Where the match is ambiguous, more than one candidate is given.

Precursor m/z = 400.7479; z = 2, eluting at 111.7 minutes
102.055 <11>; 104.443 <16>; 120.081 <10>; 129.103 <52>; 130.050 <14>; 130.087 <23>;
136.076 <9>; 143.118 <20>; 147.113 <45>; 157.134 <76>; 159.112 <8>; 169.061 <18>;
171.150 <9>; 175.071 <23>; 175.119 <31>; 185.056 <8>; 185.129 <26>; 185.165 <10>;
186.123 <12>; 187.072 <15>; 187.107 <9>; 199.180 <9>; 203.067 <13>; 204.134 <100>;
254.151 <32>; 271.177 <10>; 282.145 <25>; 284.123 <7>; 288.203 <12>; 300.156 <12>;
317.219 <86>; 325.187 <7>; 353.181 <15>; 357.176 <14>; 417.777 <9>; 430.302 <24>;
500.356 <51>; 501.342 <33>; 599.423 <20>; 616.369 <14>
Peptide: EGIAILGK (0.99)
Formula: C36H65N9O11
Calculated mass: 799.4804 Da
Mass error: +1.1 ppm
Intensity explained: 62%
Backbone bonds with an ion: 6 of 7
Source protein: Aminotransferase, class I/II (L490_4954, A0ABR4RG70)
Neutral mass: 799.481 Da
Peak assignments: y2 (204.134), y3 (317.219), internal-IA-CO (157.134), y1-H2O (129.103), y1 (147.113), y5 (501.342), internal-IA (185.129), b3-H2O (282.145), y4 (430.302), y1-NH3 (130.087), b2-H2O (169.061), b2 (187.072), b4-H2O (353.181), y2-H2O (186.123), b3 (300.156), a1 (102.055), y2-NH3 (187.107)

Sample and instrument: Organism: Bordetella bronchiseptica. Sample details: material: cells; medium: Stainer-Scholte medium. Proteins were cut into peptides with trypsin. Spectra were acquired on Q Exactive.